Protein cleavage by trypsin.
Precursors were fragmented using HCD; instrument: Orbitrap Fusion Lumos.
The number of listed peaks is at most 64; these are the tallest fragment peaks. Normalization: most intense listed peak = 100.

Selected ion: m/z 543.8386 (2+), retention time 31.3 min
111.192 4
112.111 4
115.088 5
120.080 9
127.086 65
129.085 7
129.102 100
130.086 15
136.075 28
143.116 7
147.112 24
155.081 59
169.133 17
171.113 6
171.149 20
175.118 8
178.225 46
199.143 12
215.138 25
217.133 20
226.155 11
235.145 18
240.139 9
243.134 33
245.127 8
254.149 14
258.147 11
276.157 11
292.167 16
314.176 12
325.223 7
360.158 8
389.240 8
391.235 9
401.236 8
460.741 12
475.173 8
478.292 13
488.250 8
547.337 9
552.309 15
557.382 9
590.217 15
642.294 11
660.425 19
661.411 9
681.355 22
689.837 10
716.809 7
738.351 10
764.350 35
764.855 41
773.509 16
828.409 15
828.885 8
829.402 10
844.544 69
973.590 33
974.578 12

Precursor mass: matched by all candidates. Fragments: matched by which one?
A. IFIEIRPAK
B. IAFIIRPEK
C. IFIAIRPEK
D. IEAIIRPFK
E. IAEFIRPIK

Answer: D (IEAIIRPFK).

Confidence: 0.99
Ion assignments: 147.112 [y1 +K]; 391.235 [y3 +PF]; 547.337 [y4 +R]; 660.425 [y5 +I]; 773.509 [y6 +I]; 844.544 [y7 +A]; 973.590 [y8 +E]; 243.134 [b2 +IE]; 314.176 [b3 +A]; 129.102 [y1-H2O]; 130.086 [y1-NH3]; 478.292 [y8-H2O(2+)]; 215.138 [a2]; 120.080 [F immonium]